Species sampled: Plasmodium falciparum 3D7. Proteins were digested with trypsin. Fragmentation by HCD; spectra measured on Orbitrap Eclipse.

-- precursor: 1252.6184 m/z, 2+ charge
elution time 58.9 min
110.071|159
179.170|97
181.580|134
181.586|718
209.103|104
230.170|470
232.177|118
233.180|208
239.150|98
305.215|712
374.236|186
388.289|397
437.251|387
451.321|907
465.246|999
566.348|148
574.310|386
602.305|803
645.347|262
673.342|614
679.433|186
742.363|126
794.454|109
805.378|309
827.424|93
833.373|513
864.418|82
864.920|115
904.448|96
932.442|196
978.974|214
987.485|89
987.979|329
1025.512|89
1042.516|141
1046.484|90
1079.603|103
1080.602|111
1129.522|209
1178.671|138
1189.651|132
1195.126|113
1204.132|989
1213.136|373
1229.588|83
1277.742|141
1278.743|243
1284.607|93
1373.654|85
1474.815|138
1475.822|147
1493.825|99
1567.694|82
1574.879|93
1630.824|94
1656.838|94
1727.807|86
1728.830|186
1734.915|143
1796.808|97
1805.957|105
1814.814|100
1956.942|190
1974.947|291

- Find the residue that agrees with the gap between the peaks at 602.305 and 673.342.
  Measured gap 71.037 versus residue mass 71.037: a match to alanine (A).

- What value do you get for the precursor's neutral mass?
  Subtract 1.00728 from the m/z and multiply the result by 2: 2503.222 Da.

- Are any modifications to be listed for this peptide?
  Yes. To be listed: a TMTpro tag on the N-terminus, carbamidomethylation on C1, carbamidomethylation on C4, phosphorylation on T8 and a TMTpro tag on K16.

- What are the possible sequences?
  (+304.21)-C(+57.02)HAC(+57.02)VGGT(+79.97)VVREDIDK(+304.21)
Estimated confidence: 99%

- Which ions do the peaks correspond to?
  465.246 [b1], 451.321 [y1], 602.305 [b2], 305.215 [cleaved tag], 673.342 [b3], 833.373 [b4], 437.251 [a1], 574.310 [a2], 805.378 [a4], 645.347 [a3], 1129.522 [b8-H3PO4], 932.442 [b5], 679.433 [y3], 110.071 [immonium H], 566.348 [y2], 1475.822 [y11-H3PO4 isotope], 1277.742 [y8], 1178.671 [y7], 1474.815 [y11-H3PO4], 864.920 [b13-H3PO4++ isotope], 1080.602 [y6 isotope], 794.454 [y4], 209.103 [internal-HA], 1079.603 [y6], 904.448 [a5], 827.424 [y12-H2O++], 1046.484 [b7], 864.418 [b13-H3PO4++]

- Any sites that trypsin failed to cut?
  n = 1; after R11.

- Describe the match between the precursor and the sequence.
  The m/z calculates to 1252.6178, so the error is +0.5 ppm.